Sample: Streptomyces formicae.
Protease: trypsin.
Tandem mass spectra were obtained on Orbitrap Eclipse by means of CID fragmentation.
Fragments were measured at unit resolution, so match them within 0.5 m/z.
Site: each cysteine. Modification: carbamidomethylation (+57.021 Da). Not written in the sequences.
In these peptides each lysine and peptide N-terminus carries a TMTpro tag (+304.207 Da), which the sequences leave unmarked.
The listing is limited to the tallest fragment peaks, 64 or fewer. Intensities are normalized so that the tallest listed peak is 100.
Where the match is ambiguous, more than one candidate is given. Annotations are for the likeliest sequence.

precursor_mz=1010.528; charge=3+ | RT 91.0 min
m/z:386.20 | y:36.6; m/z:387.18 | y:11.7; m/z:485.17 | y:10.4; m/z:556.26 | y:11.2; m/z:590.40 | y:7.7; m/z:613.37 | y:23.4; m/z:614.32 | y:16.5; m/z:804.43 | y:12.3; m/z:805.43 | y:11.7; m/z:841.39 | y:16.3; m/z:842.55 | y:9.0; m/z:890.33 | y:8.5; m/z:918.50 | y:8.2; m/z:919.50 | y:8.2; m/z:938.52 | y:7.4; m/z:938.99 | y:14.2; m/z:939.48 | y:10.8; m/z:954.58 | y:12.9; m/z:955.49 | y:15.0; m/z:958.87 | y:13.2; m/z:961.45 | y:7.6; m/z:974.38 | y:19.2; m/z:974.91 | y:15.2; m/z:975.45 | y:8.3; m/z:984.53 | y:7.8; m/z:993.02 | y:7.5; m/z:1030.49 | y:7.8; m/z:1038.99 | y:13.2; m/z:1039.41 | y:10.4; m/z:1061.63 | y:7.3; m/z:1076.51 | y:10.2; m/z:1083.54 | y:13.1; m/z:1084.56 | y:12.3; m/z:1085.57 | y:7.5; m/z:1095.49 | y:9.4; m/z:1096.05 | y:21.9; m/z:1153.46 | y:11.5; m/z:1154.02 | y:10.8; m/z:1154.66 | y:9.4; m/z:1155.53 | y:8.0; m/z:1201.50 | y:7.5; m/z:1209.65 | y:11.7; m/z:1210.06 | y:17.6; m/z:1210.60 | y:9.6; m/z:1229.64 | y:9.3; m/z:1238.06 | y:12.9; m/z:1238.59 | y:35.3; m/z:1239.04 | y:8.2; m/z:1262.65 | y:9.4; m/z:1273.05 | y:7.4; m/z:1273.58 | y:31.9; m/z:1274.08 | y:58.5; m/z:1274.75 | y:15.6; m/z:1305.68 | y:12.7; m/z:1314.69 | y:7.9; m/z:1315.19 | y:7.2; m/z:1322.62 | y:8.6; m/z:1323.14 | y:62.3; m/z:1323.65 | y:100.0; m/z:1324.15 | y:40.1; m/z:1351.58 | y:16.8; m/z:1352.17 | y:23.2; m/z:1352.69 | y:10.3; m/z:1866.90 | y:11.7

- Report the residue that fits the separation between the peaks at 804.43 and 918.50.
  Measured gap 114.07 versus residue mass 114.04: a match to asparagine (N).

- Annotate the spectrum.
  386.20 y4, 485.17 y5 +V, 556.26 y6 +A, 613.37 y7 +G, 841.39 y9 +DL, 954.58 y10 +L, 1083.54 y11 +E, 590.40 b3 +ADV, 804.43 b5 +TL, 918.50 b6 +N, 1076.51 b8 +GT, 1305.68 b10 +TQ, 938.52 b15^2, 974.38 b16^2 +A, 1038.99 b17^2 +E, 1095.49 b18^2 +L, 1238.06 b21^2 +DLG, 1273.58 b22^2 +A, 1323.14 b23^2 +V, 1351.58 b24^2 +G, 387.18 y4+i, 842.55 y9+i

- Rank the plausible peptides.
  ADVTLNGTTQNDIDLAELDLGAVGPGR (confident, 99%)

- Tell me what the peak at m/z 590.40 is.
  m/z: 590.40 | Ion: b3 | Description: the first 3 residues (ADV), charge 1+

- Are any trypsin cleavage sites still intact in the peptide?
  Missed cleavages: none.